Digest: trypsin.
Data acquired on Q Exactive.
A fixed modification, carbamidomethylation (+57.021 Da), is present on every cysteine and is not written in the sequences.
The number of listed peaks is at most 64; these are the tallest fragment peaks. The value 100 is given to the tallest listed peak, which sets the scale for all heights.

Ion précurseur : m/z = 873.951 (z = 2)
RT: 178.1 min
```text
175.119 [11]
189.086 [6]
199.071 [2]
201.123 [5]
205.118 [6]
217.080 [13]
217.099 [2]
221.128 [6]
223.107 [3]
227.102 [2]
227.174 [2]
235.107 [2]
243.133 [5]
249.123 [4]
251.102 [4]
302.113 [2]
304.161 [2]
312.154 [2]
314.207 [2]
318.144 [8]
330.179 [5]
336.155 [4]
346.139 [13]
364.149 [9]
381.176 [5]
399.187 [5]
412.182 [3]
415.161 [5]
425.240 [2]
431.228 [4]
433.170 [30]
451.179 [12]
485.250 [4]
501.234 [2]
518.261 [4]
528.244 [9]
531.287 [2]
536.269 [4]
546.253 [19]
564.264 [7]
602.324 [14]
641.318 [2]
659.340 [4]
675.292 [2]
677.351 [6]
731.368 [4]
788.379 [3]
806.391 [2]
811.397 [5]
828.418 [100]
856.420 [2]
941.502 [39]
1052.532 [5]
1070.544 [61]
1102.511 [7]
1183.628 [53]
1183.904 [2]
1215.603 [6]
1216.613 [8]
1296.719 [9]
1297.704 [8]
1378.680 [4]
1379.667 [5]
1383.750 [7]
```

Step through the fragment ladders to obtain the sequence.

Given a precursor m/z of 873.951 and a charge of 2+, the neutral mass equals 1745.887 Da.

With water plus a proton (19.018) as the starting point, the y ladder from the C-terminus reads:
y1 175.119: +156.101 = R
y2 304.161: +129.042 = E
y4 531.287: +227.126 = tentatively A + R, or L/I + N, or Q + V, order unknown
y5 602.324: +71.037 = A
y6 731.368: +129.044 = E
y7 828.418: +97.050 = P
y8 941.502: +113.084 = L/I
y9 1070.544: +129.042 = E
y10 1183.628: +113.084 = L/I
y11 1296.719: +113.091 = L/I
y12 1383.750: +87.031 = S
Subtract the last y ion from the whole peptide (MH+): 363.14 = an unresolved gap

b series, reading in from the N-terminus, initial value a proton (1.007):
b2 217.080: +216.073 = tentatively D + T, or E + S, order unknown
b3 364.149: +147.069 = F
b4 451.179: +87.030 = S
b5 564.264: +113.085 = L/I
b6 677.351: +113.087 = L/I
b7 806.391: +129.040 = E
b ion 1216.613: +410.222 = an unresolved gap

Combined: [216.073 Da]FSLLELPEA[227.126 Da]ER. These steps give only the mass of each gap. L stands for leucine or isoleucine, which have the same mass.

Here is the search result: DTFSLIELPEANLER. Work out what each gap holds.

DT accounts for the 216.073 gap (calc. 216.075).
NL accounts for the 227.126 gap (calc. 227.127).
Calculated mass 1745.884 Da; observed 1745.887 Da.

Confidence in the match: confident
Identified fragments: 175.119 -> y(1)+ | 189.086 -> a(2)+ | 199.071 -> b(2)-H2O+ | 201.123 -> internal SL | 217.080 -> b(2)+ | 221.128 -> internal TF-CO | 227.102 -> internal PE | 227.174 -> internal LI | 235.107 -> internal FS | 243.133 -> internal IE | 249.123 -> internal TF | 304.161 -> y(2)+ | 314.207 -> internal SLI | 336.155 -> a(3)+ | 346.139 -> b(3)-H2O+ | 364.149 -> b(3)+ | 412.182 -> internal PEAN | 433.170 -> b(4)-H2O+ | 451.179 -> b(4)+ | 531.287 -> y(4)+ | 536.269 -> a(5)+ | 546.253 -> b(5)-H2O+ | 564.264 -> b(5)+ | 602.324 -> y(5)+ | 659.340 -> b(6)-H2O+ | 677.351 -> b(6)+ | 731.368 -> y(6)+ | 788.379 -> b(7)-H2O+ | 806.391 -> b(7)+ | 811.397 -> y(7)-NH3+ | 828.418 -> y(7)+ | 941.502 -> y(8)+ | 1052.532 -> y(9)-H2O+ | 1070.544 -> y(9)+ | 1183.628 -> y(10)+ | 1216.613 -> b(11)+ | 1296.719 -> y(11)+ | 1383.750 -> y(12)+